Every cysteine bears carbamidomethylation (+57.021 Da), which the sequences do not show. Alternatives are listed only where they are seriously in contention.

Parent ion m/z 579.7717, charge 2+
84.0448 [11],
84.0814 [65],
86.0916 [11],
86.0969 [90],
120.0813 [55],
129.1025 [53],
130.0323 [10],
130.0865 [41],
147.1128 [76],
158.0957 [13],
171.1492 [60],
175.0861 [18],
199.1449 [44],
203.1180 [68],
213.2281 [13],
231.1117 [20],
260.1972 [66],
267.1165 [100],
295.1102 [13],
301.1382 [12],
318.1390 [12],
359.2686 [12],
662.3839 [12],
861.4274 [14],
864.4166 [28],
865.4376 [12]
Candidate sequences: {"M(+15.99)FSDSSEVLK": "almost certain"}
Formula: C49H79N11O19S
Precursor mass error: +1.2 ppm
Bonds covered: 5 of 9
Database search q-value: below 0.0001
Neutral mass: 1157.529 Da
Assigned peaks: immonium E-H2O = 84.04, immonium K-NH3 = 84.08, immonium L/I = 86.10, immonium F = 120.08, y1-H2O = 129.10, y1-NH3 = 130.09, y1 = 147.11, b2-CH4SO = 231.11, y2 = 260.20, a2 = 267.12, b2 = 295.11, y3 = 359.27, y6 = 662.38, y8 = 864.42

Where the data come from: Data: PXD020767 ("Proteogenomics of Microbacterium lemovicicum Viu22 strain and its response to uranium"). The origin of the sample is Microbacterium sp. LEw-1055. Sample conditions: strain: Viu22. The protein sample was treated with trypsin for digestion. Spectra were acquired on Q Exactive HF.